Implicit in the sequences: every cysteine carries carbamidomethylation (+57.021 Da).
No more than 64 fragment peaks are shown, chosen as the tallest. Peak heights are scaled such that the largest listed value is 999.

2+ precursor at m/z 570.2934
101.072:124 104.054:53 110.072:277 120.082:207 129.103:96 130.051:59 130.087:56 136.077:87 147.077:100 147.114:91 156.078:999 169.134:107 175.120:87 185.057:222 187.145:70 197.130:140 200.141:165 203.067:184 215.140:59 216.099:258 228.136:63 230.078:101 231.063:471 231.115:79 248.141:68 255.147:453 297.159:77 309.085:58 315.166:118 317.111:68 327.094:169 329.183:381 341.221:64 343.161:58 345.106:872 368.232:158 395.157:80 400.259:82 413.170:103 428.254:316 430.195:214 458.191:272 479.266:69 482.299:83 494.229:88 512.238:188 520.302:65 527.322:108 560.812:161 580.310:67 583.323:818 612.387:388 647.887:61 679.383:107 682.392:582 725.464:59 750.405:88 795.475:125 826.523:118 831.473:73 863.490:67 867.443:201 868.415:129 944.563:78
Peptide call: DDNLVSQLVH
Chance of being right: 0.99
Molecular formula: C48H78N14O18 | Calculated monoisotopic mass: 1138.5619 Da | Bond coverage: 7 of 9 | Protein match: Nipped-B-like protein (NIPBL, Q6KC79) | Species: Homo sapiens
Identified fragments: 101.072 (Q immonium), 110.072 (H immonium), 156.078 (y1), 200.141 (int NL-CO), 203.067 (a2), 216.099 (int SQ), 228.136 (int NL), 230.078 (int DN), 231.063 (b2), 255.147 (y2), 297.159 (int VSQ-H2O), 315.166 (int VSQ), 317.111 (a3), 327.094 (b3-H2O), 329.183 (int SQL), 341.221 (int QLV), 343.161 (int DNL), 345.106 (b3), 368.232 (y3), 428.254 (int LVSQ), 430.195 (a4), 458.191 (b4), 479.266 (y4-NH3), 583.323 (y5), 682.392 (y6), 795.475 (y7), 868.415 (b8-NH3)

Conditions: The sample under study is from Homo sapiens. The sample: method: Q Exactive, LC-MS/MS. Fragmentation technique: HCD.